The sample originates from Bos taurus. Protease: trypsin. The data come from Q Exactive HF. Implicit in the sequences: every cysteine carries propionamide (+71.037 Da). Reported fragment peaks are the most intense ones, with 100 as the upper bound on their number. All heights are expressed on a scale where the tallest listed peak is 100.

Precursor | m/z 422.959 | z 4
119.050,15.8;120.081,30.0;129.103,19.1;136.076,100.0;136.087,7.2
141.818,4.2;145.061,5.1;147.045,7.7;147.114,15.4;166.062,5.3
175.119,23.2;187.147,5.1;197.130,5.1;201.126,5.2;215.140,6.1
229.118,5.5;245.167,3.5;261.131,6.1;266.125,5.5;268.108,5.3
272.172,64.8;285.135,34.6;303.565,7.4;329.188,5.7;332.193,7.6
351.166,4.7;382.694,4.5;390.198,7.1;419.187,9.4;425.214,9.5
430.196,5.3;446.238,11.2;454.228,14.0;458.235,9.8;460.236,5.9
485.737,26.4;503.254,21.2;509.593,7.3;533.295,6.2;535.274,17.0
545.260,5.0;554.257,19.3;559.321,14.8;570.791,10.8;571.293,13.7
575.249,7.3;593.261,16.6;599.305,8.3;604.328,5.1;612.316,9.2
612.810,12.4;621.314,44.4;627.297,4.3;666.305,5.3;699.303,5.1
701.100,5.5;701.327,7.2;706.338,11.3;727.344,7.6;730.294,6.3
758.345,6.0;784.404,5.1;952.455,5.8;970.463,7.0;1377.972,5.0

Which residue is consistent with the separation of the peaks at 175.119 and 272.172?
Measured gap 97.053 versus residue mass 97.053: a match to proline (P).

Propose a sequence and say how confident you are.
YFHTAVSRPGDGEPR
Confidence in the match: 0.99

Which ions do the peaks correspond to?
{"120.081": "imm. F", "136.076": "imm. Y", "175.119": "y1", "266.125": "b4-18^2", "272.172": "y2", "285.135": "internal FH", "458.235": "y4", "460.236": "y13^3", "485.737": "y9^2", "535.274": "y10^2", "570.791": "y11^2", "571.293": "y11^2 M+1", "612.316": "y12-18^2", "612.810": "y12-17^2", "621.314": "y12^2", "727.344": "y7", "952.455": "y9-18", "970.463": "y9"}

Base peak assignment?
m/z: 136.076 | Ion: imm. Y | Description: the immonium ion of tyrosine

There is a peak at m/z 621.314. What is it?
The peak at m/z 621.314 is the ion y12^2, which here means the last 12 residues (TAVSRPGDGEPR), charge 2+.

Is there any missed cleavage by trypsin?
No, none.

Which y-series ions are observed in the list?
y1, y2, y4, y7, y9, y10, y11, y12 and y13.